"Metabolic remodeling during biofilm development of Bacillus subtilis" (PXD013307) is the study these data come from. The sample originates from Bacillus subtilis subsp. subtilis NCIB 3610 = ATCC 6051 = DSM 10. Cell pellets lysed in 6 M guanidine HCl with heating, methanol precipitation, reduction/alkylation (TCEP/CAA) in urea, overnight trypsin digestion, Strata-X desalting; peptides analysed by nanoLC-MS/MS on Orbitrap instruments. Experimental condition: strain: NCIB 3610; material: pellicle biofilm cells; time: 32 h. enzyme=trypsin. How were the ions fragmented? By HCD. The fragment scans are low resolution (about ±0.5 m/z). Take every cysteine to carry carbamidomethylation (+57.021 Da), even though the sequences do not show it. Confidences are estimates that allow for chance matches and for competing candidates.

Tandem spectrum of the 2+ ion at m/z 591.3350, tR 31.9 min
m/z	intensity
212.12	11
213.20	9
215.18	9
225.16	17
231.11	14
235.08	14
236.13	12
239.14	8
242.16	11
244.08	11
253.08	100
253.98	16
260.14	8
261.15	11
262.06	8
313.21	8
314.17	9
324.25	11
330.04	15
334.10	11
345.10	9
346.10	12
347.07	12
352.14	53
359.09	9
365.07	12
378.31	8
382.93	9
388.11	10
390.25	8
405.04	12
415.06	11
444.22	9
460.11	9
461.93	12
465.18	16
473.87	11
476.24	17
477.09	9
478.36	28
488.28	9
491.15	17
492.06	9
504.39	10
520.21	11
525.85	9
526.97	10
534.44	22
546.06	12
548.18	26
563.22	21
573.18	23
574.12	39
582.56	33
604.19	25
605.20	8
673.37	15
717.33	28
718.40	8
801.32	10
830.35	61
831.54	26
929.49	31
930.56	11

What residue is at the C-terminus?
Arginine, symbol R.

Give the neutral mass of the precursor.
With 1.00728 as the proton mass, (m/z − 1.00728) × 2 = 1180.655 Da.

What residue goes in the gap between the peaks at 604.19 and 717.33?
Difference 113.14, in line with leucine or isoleucine (L/I) (residue mass 113.08).

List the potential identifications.
DHVLLITGGTR
Estimated confidence: 99%

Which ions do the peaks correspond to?
b2-H2O+ = 235.08, b2+ = 253.08, b3-H2O+ = 334.10, b3+ = 352.14, y7++ = 359.09, y4+ = 390.25, b4+ = 465.18, y5+ = 491.15, parent-H2O++ = 582.56, y6+ = 604.19, y6+ isotope = 605.20, b6-H2O+ = 673.37, y7+ = 717.33, y7+ isotope = 718.40, y8+ = 830.35, y8+ isotope = 831.54, y9+ = 929.49, y9+ isotope = 930.56

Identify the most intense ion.
m/z 253.08 is b2+: the first 2 residues (DH), charge 1+.